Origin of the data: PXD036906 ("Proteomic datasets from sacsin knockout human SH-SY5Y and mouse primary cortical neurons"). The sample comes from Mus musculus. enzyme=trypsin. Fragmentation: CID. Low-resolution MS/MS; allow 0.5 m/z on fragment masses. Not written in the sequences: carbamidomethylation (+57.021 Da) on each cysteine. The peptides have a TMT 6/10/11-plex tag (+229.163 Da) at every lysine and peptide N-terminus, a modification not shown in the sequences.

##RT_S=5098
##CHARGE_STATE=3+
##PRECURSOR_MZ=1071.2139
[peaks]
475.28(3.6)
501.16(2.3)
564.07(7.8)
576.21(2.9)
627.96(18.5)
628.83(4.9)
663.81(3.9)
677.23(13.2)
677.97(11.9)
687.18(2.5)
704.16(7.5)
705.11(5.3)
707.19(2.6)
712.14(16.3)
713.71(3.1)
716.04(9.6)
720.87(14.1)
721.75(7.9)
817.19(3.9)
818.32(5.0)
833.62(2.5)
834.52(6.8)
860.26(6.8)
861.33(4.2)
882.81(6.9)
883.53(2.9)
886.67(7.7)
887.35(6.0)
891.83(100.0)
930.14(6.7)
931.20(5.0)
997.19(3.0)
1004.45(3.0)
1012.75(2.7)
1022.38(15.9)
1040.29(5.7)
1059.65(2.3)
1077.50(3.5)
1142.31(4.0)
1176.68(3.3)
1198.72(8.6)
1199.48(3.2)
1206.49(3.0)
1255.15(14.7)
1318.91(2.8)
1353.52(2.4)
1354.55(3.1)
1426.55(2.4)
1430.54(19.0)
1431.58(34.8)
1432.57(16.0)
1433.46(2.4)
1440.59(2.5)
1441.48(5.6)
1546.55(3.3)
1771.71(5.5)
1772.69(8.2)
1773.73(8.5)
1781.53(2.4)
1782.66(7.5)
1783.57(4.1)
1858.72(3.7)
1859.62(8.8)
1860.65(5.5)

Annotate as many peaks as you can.
475.28 [y5+] | 576.21 [y6+ +T] | 704.16 [y7+ +Q] | 817.19 [y8+ +I] | 1077.50 [y10+ +FL] | 1430.54 [y14+] | 716.04 [y14++] | 1771.71 [y17+ +PED] | 1858.72 [y18+ +S] | 1176.68 [y22++] | 501.16 [b3+ +GLT] | 860.26 [b6+ +MLD] | 997.19 [b7+ +H] | 627.96 [b9++ +EQ] | 1353.52 [b10+ +V] | 677.23 [b10++] | 1440.59 [b11+ +S] | 720.87 [b11++] | 1781.53 [b14+ +PED] | 891.83 [b14++] | 687.18 [y7-NH3+] | 861.33 [b6+ 13C]

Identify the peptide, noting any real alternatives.
1. GLTMLDHEQVSPEDPGAQFLIQTGSVGR (prob. 0.99)

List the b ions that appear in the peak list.
b3, b6, b7, b9, b10, b11 and b14.

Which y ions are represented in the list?
y5, y6, y7, y8, y10, y14, y17, y18 and y22.